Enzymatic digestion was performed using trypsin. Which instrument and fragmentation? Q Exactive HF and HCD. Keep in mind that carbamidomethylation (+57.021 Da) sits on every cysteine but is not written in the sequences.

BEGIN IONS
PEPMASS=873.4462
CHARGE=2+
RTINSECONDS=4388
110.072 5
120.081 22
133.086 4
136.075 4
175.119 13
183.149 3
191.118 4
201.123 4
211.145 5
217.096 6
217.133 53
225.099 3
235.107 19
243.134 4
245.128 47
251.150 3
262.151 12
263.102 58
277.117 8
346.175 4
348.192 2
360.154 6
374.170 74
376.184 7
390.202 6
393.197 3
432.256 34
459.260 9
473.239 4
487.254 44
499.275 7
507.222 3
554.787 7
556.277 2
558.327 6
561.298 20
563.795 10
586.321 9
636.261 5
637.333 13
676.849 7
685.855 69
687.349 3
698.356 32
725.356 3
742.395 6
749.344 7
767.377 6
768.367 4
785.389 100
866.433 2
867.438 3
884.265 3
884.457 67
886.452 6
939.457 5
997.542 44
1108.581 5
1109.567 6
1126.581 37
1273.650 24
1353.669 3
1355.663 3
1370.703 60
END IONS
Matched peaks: y1 +R at 175.119; y2 +S at 262.151; y4 +GL at 432.256; y5 +E at 561.298; y6 +H at 698.356; y7 +S at 785.389; y7++ at 393.197; y8 +V at 884.457; y9 +L at 997.542; y9++ at 499.275; y10 +E at 1126.581; y10++ at 563.795; y11 +F at 1273.650; y11++ at 637.333; y12 +P at 1370.703; y12++ at 685.855; y13++ +I at 742.395; b2 +FD at 263.102; b3 +I at 376.184; b4 +P at 473.239; b6 +FE at 749.344; y7-H2O at 767.377; y7-NH3 at 768.367; y8-NH3 at 867.438; y10-H2O at 1108.581; y10-H2O++ at 554.787; y12-H2O++ at 676.849; a2 at 235.107; a3 at 348.192; int. IP-CO at 183.149; int. LS at 201.123; int. IP at 211.145; int. PF-CO at 217.133; int. SH at 225.099; int. EL at 243.134; int. PF at 245.128; int. FE at 277.117; int. PFE at 374.170; int. FEL at 390.202; int. IPFE at 487.254; int. PFELV at 586.321; imm H at 110.072; imm F at 120.081
Putative IDs:
1. FDIPFELVSHEGLSR | confident
Elemental formula: C80H120N20O24; Calculated mass: 1744.8784 Da; Explained intensity: 91%; Bonds covered: 12 of 14; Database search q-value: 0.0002; Neutral mass: 1744.878 Da; Stretches of unproven order: F1-D2, G12-L13